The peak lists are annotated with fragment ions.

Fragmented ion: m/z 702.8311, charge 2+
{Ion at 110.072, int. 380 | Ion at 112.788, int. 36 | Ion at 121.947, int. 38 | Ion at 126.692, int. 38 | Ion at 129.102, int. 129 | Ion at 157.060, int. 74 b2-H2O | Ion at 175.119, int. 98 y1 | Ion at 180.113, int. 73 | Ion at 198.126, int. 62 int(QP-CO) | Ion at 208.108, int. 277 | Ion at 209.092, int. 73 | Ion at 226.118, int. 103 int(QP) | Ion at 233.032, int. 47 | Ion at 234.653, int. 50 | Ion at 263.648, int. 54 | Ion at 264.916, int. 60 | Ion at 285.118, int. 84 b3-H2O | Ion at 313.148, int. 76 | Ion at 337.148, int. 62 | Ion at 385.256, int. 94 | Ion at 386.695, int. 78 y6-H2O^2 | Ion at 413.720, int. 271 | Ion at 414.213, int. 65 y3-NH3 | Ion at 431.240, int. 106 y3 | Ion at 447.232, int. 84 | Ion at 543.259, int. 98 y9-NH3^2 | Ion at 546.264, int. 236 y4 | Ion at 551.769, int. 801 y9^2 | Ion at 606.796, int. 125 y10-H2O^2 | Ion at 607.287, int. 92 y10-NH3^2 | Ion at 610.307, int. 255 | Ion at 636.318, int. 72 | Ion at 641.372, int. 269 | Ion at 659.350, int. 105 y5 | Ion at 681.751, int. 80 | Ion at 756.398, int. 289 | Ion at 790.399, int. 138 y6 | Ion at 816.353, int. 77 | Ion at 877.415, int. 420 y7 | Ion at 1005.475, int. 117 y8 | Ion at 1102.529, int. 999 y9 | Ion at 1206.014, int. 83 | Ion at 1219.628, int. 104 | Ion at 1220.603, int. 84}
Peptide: SSQPQSMLDQQR (0.99)
Modifications: none; Formula: C55H93N19O22S; Calculated mass: 1403.6463 Da; Intensity explained: 55%; Species: Homo sapiens; Measured neutral mass: 1403.648 Da; Order taken from the database: S1-Q3

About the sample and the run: In terms of species, the sample is from Homo sapiens. The method of fragmentation was HCD.